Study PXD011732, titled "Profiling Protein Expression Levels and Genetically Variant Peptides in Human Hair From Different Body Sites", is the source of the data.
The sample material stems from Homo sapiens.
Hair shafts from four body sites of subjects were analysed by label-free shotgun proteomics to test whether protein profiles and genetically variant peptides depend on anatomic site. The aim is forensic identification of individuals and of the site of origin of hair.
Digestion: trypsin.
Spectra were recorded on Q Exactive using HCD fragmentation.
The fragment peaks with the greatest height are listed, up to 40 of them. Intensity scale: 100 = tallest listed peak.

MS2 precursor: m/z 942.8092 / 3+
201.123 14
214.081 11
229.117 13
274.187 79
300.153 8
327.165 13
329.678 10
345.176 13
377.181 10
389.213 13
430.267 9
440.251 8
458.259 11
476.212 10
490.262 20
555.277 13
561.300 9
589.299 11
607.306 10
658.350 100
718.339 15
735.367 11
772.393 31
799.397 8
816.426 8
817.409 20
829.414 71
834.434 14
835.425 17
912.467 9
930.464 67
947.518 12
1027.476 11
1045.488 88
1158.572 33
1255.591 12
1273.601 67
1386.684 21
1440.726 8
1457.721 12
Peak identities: 274.187 y2, 389.213 y3, 490.262 y4, 561.300 y5, 658.350 y6, 329.678 y6++, 772.393 y7, 829.414 y8, 930.464 y9, 1045.488 y10, 1158.572 y11, 1273.601 y12, 1386.684 y13, 1457.721 y14, 345.176 b4, 458.259 b5, 735.367 b7, 834.434 b8, 947.518 b9, 1440.726 b14, 1027.476 y10-H2O, 1255.591 y12-H2O, 214.081 b3-H2O, 327.165 b4-H2O, 440.251 b5-H2O, 555.277 b6-NH3, 718.339 b7-NH3, 816.426 b8-H2O, 817.409 b8-NH3, 430.267 a5, 201.123 int. SL, 229.117 int. ID, 300.153 int. AID, 377.181 int. NYV
Peptide: GSSLLNYVLGTYTAIDLDTGNPATDVR
Est. probability: 0.99
PTMs: none
Chemical formula: C123H196N32O44
Theoretical neutral mass: 2825.4083 Da
Intensity explained: 93%
Cleavages seen: 18 of 26
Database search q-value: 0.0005